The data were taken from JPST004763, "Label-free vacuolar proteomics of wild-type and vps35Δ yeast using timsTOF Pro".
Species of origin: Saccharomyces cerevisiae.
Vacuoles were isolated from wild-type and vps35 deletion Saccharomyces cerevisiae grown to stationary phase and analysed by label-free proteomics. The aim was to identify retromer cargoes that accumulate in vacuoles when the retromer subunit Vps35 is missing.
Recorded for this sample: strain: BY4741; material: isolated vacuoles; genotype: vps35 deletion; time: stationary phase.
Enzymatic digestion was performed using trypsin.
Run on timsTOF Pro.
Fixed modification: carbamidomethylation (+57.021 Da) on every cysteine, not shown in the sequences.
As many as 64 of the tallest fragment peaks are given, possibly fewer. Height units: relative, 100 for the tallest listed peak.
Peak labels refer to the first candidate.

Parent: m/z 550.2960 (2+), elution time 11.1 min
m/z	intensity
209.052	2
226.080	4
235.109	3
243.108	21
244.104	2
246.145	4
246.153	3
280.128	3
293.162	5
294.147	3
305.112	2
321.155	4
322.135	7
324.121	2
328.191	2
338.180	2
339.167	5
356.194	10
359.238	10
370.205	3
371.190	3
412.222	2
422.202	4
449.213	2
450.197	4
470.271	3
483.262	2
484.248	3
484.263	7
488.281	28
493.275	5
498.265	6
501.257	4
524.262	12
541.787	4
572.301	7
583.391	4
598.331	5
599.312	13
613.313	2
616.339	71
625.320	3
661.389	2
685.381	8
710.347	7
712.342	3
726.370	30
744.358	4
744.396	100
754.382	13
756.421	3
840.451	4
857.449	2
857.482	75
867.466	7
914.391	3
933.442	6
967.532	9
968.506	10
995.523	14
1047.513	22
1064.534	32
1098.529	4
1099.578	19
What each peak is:
y2 +AR 246.15
y3 +L 359.24
y4 +E 488.28
y5 +Q 616.34
y6 +Q 744.40
y7 +L 857.48
y8(2+) +Q 493.28
b2 +NQ 243.11
b3 +L 356.19
b4 +Q 484.25
y4-H2O 470.27
y5-H2O 598.33
y5-NH3 599.31
y7-NH3 840.45
y8-H2O 967.53
y8-NH3 968.51
y8-H2O(2+) 484.26
b2-NH3 226.08
b3-H2O 338.18
b3-NH3 339.17
precursor-NH3(2+) 541.79
precursor 1099.58
int QLQ 370.21
int QEL 371.19
int QLQQ 498.27
Proposed peptide: NQLQQELAR (99%)
PTMs: none
Calculated monoisotopic mass: 1098.5782 Da
Mass error: -0.7 ppm
Bonds covered: 7 of 8
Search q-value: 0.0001
Organism: Saccharomyces cerevisiae
Observed mass: 1098.577 Da
Order not shown by the fragments: A8-R9